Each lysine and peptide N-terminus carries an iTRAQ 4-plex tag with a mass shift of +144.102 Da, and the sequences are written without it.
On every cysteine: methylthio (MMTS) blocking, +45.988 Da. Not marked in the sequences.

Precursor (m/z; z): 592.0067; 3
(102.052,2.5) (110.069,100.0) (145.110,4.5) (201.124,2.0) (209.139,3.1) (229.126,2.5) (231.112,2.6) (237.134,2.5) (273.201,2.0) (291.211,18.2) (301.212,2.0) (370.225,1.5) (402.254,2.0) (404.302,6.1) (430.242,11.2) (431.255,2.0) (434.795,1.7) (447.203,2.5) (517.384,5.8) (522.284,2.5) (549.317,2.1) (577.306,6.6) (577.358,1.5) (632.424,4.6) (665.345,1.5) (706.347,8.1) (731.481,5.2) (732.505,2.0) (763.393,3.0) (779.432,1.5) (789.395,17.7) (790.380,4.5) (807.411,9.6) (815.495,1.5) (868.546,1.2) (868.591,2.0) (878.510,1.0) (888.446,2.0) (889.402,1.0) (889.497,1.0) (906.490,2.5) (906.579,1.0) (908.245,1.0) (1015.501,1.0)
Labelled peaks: 291.211 y1 +K, 404.302 y2 +L, 517.384 y3 +L, 731.481 y5 +VD, 868.546 y6 +H, 430.242 b3 +GVE, 577.306 b4 +F, 706.347 b5 +E, 807.411 b6 +T, 789.395 b6-H2O, 888.446 b7-H2O, 273.201 a2, 402.254 a3, 549.317 a4, 201.124 internal TV, 209.139 internal VH-CO, 237.134 internal VH, 110.069 Imm-H, 145.110 whole tag
Proposed peptides: {"GVEFETVHVDLLK": 0.99}
Theoretical neutral mass: 1772.9916 Da; Mass error: +3.7 ppm; Intensity explained: 81%; Cleavages seen: 9 of 12; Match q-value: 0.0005; Source protein: glutathione transferase (COLO4_38389, A0A1R3FVG0); Protein positions: 24-36; Protein's organism: Corchorus olitorius

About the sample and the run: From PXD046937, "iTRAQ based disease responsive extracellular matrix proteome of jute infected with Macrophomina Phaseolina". Source species: Corchorus olitorius. Experimental condition: run type: fraction series; material: seedling extracellular matrix; extract: CaCl2-extracted cell wall proteins; itraq mix: uninfected control (114), Macrophomina phaseolina infected 24 h (115), 48 h (116), 96 h (117); fraction: SCX fraction 3. The protease here was trypsin. Run on TripleTOF 6600.